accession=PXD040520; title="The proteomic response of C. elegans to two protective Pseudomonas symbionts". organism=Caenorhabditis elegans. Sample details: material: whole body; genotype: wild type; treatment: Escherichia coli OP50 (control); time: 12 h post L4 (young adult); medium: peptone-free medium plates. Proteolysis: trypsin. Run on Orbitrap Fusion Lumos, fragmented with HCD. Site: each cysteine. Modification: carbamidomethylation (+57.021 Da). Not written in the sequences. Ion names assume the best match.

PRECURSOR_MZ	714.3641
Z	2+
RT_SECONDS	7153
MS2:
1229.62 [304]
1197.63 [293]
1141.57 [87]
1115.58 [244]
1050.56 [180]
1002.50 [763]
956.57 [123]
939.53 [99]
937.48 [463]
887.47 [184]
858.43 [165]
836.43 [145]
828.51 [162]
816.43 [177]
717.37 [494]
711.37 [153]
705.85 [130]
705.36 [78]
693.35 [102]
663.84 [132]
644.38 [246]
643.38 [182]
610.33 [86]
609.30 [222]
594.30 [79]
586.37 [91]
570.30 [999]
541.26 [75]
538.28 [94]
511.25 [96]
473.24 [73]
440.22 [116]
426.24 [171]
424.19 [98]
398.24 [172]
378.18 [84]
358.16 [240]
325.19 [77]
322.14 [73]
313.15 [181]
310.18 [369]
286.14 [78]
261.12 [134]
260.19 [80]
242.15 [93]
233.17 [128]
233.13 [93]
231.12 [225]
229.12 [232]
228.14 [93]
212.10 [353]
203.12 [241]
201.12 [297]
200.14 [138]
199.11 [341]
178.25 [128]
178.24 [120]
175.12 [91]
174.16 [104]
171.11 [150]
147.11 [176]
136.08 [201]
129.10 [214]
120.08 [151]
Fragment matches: [(147.11, "y1"), (310.18, "y2"), (473.24, "y3"), (570.30, "y4"), (717.37, "y5"), (816.43, "y6"), (887.47, "y7"), (1002.50, "y8"), (1115.58, "y9"), (1229.62, "y10"), (663.84, "y11(2+)"), (199.11, "b2"), (313.15, "b3"), (426.24, "b4"), (541.26, "b5"), (711.37, "b7"), (129.10, "y1-H2O"), (937.48, "b9-H2O"), (171.11, "a2"), (398.24, "a4"), (705.36, "precursor-H2O(2+)"), (705.85, "precursor-NH3(2+)"), (200.14, "internal NI-CO"), (201.12, "internal ID-CO"), (212.10, "internal PN"), (228.14, "internal NI"), (229.12, "internal ID"), (233.13, "internal PY-CO"), (261.12, "internal PY"), (286.14, "internal DAV"), (325.19, "internal PNI"), (424.19, "internal PYY"), (511.25, "internal PNIDA"), (610.33, "internal PNIDAV"), (120.08, "imm. F"), (136.08, "imm. Y")]
Sequences that fit:
1. TPNIDAVFPYYK (0.99)
Mods: none | Molecular formula: C69H98N14O19 | Monoisotopic mass: 1426.7133 Da | Mass error: +0.3 ppm | Share of listed intensity explained: 67% | Cleavages seen: 11 of 11 | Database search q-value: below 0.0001 | Source protein: Putative aminopeptidase-2 (T16G12.1, Q22531) | Protein positions: 995-1006 | Species: Caenorhabditis elegans